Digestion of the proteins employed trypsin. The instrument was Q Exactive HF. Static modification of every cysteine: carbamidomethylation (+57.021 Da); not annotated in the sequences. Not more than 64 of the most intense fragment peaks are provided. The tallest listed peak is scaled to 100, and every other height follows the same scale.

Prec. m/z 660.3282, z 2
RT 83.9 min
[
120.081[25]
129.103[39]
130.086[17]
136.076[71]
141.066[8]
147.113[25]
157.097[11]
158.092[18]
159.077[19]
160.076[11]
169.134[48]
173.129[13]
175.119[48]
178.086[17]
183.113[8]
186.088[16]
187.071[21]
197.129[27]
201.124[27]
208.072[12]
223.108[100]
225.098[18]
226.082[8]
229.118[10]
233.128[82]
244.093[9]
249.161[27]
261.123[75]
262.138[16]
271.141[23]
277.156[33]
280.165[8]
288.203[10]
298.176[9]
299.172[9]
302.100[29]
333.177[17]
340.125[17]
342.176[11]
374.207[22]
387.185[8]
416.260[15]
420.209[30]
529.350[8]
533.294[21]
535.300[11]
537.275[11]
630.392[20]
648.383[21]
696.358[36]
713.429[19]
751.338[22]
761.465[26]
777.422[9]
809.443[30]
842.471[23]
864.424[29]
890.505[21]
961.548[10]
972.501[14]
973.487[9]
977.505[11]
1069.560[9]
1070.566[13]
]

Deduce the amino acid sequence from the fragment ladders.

The uncharged mass of the precursor at m/z 660.3282 (2+) is 1318.642 Da.

y series, read from the C-terminus, beginning at water plus a proton (19.018):
y1 147.113: +128.095 = K
y2 262.138: +115.025 = D
y3 333.177: +71.039 = A
y4 420.209: +87.032 = S
y5 533.294: +113.085 = L/I
y6 696.358: +163.064 = Y
y7 809.443: +113.085 = L/I
y8 972.501: +163.058 = Y
y9 1069.560: +97.059 = P
Beyond the last y ion, up to the whole peptide (MH+): 250.09 = a gap that may be S + Y (this step gives no order)

Sequence with mass gaps: [250.09]PYLYLSADK. L stands for leucine or isoleucine, which have the same mass.

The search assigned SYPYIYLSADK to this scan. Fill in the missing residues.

250.09 Da is SY, whose residues add up to 250.095.
Peptide mass: 1318.645 Da (calculated).

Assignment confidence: 0.99
Peak annotations: 129.103 is y1-H2O | 130.086 is y1-NH3 | 136.076 is immonium Y | 147.113 is y1 | 223.108 is a2 | 262.138 is y2 | 333.177 is y3 | 374.207 is internal PYI | 387.185 is internal LSAD | 420.209 is y4 | 533.294 is y5 | 537.275 is internal YPYI | 696.358 is y6 | 809.443 is y7 | 972.501 is y8 | 1069.560 is y9
Likely co-fragmented peptide: GEDLEM[+15.9949]TIQLR [z=2] - 175.119 is y1 | 187.071 is b2 | 288.203 is y2 | 302.100 is b3 | 416.260 is y3 | 529.350 is y4 | 630.392 is y5